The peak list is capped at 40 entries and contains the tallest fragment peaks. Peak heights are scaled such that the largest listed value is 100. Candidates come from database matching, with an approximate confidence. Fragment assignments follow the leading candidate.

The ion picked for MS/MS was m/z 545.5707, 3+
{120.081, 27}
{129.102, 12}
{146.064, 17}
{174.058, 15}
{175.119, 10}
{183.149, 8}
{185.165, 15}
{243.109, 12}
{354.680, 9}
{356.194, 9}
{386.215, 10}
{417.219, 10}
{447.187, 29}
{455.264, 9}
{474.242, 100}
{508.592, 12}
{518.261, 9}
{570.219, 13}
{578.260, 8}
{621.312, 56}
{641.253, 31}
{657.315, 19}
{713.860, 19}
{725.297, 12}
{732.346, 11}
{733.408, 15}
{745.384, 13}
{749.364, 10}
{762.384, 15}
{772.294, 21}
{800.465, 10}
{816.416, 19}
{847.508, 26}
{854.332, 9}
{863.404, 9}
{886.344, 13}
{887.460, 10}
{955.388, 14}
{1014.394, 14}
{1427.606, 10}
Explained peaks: y4 (474.24), y5 (621.31), b5 (641.25), imm F (120.08), b6 (772.29), a1 (146.06), b1 (174.06), b8 (1014.39), b4 (570.22), b7 (886.34), internal NQ (243.11), y6-17 (732.35), y1 (175.12), y6 (749.36), y3 (417.22), y7 (863.40)
Call: (+42.01)-MQMHAMNQFGNQR
Certainty: 99%
Could also be: none
Modifications: acetylation on the N-terminus
Mass error: -0.6 ppm
Order not shown by the fragments: Q2-H4, N11-Q12

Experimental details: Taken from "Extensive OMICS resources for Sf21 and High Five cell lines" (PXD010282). Species in the dataset: Spodoptera frugiperda and Trichoplusia ni. Sample details: strain: High Five; material: cells; extract: tryptic peptides, high pH reversed-phase prefractionated; method: MaxQuant Andromeda peak list, HCD FTMS. The digest was prepared with trypsin. Fragment m/z values are singly charged equivalents where a charge could be assigned, and as recorded otherwise.